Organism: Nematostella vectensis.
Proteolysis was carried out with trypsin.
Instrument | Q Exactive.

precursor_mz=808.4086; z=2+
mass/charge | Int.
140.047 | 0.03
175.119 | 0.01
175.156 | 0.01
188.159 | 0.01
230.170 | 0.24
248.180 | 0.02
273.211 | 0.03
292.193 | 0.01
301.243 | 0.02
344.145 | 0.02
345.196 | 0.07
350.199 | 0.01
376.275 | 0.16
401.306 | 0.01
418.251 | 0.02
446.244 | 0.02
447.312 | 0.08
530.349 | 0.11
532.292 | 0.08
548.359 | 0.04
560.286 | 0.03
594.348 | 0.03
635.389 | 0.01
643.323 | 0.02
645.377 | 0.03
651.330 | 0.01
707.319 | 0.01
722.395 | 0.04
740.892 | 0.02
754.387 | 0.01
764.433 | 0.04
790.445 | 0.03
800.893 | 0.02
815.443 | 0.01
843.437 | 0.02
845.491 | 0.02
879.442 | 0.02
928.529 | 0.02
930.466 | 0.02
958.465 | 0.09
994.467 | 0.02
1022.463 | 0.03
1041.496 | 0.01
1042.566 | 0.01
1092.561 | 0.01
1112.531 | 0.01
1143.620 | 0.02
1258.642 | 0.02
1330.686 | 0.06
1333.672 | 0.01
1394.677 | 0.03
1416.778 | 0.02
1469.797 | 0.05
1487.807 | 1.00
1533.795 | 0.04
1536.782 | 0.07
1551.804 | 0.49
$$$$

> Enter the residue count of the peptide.
10 residues in total.

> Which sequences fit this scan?
[+229.1629]-DTNM[+15.9949]TVDM[+15.9949]AK[+229.1629]
How sure: 99%

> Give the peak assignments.
  230.170 tag ion
  345.196 b1
  376.275 y1
  418.251 a2
  446.244 b2
  447.312 y2
  530.349 y3-CH4SO
  532.292 a3
  560.286 b3
  594.348 y3
  643.323 b4-CH4SO
  645.377 y4-CH4SO
  707.319 b4
  843.437 b6-CH4SO
  845.491 y6-CH4SO
  958.465 b7-CH4SO
  994.467 a7
  1022.463 b7